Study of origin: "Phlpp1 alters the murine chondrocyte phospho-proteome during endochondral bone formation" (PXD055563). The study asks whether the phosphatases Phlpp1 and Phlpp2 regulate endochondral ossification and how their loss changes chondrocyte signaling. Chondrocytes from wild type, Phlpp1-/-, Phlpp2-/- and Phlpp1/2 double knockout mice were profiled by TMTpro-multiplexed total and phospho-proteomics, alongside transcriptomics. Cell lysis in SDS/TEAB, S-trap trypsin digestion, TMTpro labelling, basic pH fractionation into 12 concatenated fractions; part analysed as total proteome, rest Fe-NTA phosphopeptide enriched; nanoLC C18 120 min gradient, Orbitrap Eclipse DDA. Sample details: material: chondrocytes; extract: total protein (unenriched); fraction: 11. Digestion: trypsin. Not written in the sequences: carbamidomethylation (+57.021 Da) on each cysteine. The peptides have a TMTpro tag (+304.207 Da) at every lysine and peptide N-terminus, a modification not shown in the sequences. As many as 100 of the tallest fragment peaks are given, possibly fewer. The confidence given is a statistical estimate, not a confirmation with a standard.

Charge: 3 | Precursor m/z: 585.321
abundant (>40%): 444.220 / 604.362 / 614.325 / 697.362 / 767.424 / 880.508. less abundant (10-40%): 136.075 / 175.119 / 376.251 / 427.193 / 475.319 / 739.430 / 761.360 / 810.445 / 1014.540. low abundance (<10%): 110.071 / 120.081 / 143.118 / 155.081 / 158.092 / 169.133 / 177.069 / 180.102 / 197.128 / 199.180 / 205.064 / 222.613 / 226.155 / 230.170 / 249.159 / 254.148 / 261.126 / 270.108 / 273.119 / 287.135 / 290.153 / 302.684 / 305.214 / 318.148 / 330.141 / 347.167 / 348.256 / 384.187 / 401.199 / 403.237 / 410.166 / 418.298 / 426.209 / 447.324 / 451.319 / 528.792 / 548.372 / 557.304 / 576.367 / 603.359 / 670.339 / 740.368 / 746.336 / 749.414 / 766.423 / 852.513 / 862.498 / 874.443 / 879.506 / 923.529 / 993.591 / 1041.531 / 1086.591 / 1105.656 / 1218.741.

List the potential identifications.
- AVEYLLM(ox)GIPGDR (confident, 99%)

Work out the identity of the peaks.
{"136.08": "imm(Y)", "155.08": "int PG", "158.09": "y1-NH3", "175.12": "y1", "177.07": "int M(ox)G-CO", "205.06": "int M(ox)G", "222.61": "y4(2+)", "261.13": "int LM(ox)", "270.11": "int PGD", "273.12": "y2-NH3", "305.21": "cleaved tag", "318.15": "int LM(ox)G", "330.14": "y3-NH3", "347.17": "y3", "348.26": "a1", "376.25": "b1", "426.21": "y4-H2O", "427.19": "y4-NH3", "444.22": "y4", "447.32": "a2", "475.32": "b2", "557.30": "y5", "576.37": "a3", "604.36": "b3", "614.33": "y6", "697.36": "y7-CH4SO", "739.43": "a4", "749.41": "b4-H2O", "761.36": "y7", "767.42": "b4", "810.45": "y8-CH4SO", "852.51": "a5", "862.50": "b5-H2O", "874.44": "y8", "880.51": "b5", "923.53": "y9-CH4SO", "993.59": "b6", "1086.59": "y10-CH4SO"}